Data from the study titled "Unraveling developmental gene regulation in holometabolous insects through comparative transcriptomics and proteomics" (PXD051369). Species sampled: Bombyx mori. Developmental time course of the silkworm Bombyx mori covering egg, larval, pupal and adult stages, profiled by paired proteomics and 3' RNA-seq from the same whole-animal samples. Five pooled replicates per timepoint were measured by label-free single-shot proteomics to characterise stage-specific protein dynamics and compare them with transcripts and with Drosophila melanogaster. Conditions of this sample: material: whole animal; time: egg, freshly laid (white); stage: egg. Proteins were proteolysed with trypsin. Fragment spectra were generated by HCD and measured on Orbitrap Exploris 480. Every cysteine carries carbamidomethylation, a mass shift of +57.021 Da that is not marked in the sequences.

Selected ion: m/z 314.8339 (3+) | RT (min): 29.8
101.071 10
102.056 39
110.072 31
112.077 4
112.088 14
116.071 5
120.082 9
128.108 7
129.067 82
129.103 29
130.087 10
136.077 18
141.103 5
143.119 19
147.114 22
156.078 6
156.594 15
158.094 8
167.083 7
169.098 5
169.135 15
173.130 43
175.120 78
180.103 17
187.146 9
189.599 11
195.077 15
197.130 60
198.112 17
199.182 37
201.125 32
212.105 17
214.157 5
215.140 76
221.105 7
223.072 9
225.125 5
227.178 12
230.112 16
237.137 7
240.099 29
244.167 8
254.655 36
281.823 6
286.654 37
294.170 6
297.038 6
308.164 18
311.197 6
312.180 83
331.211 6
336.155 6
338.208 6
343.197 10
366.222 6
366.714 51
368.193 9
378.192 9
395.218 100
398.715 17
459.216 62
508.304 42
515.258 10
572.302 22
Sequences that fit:
1) EQLLM(+15.99)HR - very strong, 99%
Mods: oxidation on M5
Formula: C39H67N13O12S
Calculated mass: 941.4753 Da
Intensity explained: 48%
Backbone bonds with an ion: 5 of 6
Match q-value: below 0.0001
Protein's organism: Bombyx mori
Stretches of unproven order: E1-Q2
Explained peaks: y1+ at 175.120; y2+ at 312.180; y2++ at 156.594; y3+ at 459.216; y3++ at 230.112; y4+ at 572.302; y4++ at 286.654; y5++ at 343.197; y1-NH3+ at 158.094; y2-H2O+ at 294.170; y3-CH4SO+ at 395.218; y3-CH4SO++ at 198.112; y4-CH4SO+ at 508.304; y4-CH4SO++ at 254.655; y5-CH4SO++ at 311.197; y6-NH3++ at 398.715; b2-H2O+ at 240.099; a1+ at 102.056; imm Q at 101.071; imm H at 110.072; imm R-NH3 at 112.088